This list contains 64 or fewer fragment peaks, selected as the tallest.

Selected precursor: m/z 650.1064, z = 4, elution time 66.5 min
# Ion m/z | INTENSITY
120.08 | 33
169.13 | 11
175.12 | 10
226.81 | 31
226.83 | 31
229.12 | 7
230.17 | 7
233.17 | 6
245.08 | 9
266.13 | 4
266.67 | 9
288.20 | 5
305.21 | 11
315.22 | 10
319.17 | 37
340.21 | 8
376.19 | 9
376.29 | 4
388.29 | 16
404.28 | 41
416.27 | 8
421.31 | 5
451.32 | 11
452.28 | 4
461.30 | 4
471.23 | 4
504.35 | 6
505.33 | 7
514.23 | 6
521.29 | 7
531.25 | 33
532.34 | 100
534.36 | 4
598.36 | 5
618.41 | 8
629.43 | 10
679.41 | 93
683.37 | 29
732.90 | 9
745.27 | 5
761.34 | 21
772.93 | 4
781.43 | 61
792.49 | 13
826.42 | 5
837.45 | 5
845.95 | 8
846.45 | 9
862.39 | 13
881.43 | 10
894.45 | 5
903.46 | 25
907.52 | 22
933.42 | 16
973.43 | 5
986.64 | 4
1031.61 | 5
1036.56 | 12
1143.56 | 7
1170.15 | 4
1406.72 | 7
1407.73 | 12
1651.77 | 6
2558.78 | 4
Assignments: Imm-F (120.08); y1 (175.12); int ID (229.12); int DE (245.08); y5^2+ (266.13); cleaved tag (305.21); y3 (319.17); int FID (376.19); a1 (376.29); b1 (404.28); a2 (504.35); y5-17 (514.23); y12^3+ (521.29); y5 (531.25); b2 (532.34); int PVK(tmtpro) (629.43); b3 (679.41); y10^2+ (683.37); y11^2+ (732.90); y7 (761.34); y12^2+ (781.43); b4 (792.49); y13^2+ (845.95); y13^2+ iso1 (846.45); y8 (862.39); y14-18^2+ (894.45); y14^2+ (903.46); b5 (907.52); y9 (933.42); b6 (1036.56)
Best match: (tmtpro)-VQFIDEPVK(tmtpro)ATTEPDGSR (secure, 99%)
Monoisotopic mass: 2596.3994 Da
Precursor mass error: -1.1 ppm
Bonds covered: 14 of 17
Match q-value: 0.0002
Precursor neutral mass: 2596.396 Da
Residues whose order the peaks leave open: T12-E13, P14-D15, G16-S17

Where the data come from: The proteins had been digested by trypsin. Analysis was carried out on Orbitrap Fusion Lumos.